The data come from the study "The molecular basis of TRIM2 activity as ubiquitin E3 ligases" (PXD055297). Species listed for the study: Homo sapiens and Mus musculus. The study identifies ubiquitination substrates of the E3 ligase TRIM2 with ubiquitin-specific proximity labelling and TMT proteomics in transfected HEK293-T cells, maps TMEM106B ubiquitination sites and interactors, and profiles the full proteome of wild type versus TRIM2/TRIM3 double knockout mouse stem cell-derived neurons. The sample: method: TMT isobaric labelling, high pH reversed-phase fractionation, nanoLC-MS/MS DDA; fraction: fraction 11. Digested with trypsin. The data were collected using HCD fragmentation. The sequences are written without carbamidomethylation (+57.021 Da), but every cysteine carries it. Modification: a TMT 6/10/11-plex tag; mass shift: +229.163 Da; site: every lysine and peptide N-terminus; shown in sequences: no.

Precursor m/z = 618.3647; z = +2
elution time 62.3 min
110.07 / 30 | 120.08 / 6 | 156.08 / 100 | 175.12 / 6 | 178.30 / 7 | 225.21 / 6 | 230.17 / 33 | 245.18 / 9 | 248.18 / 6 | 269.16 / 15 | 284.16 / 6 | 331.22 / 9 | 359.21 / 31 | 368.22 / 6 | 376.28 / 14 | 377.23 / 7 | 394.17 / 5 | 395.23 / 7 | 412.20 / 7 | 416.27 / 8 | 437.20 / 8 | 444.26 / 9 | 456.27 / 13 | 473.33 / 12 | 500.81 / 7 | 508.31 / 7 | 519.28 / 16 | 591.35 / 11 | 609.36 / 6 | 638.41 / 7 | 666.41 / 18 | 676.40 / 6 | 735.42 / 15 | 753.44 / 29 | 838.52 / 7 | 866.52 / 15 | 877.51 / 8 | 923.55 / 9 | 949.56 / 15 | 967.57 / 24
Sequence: EPPLSLTIH (confident)
Modified residues: only the fixed ones
Formula: C54[13C]4H95N12[15N]O16
Monoisotopic mass: 1234.7124 Da
Bonds covered: 7 of 8
Termini: one end was not made by the enzyme
Order not shown by the fragments: P3-L4
Fragment ions: {"Imm-H": 110.07, "y(1)": 156.08, "intact tag": 230.17, "y(2)": 269.16, "a(1)": 331.22, "b(1)": 359.21, "int(PPLS)": 395.23, "b(2)": 456.27, "int(PPLSL)": 508.31, "parent-18^2": 609.36, "a(4)": 638.41, "b(4)": 666.41, "b(5)-18": 735.42, "b(5)": 753.44, "b(6)": 866.52, "y(8)": 877.51, "b(7)-18": 949.56, "b(7)": 967.57}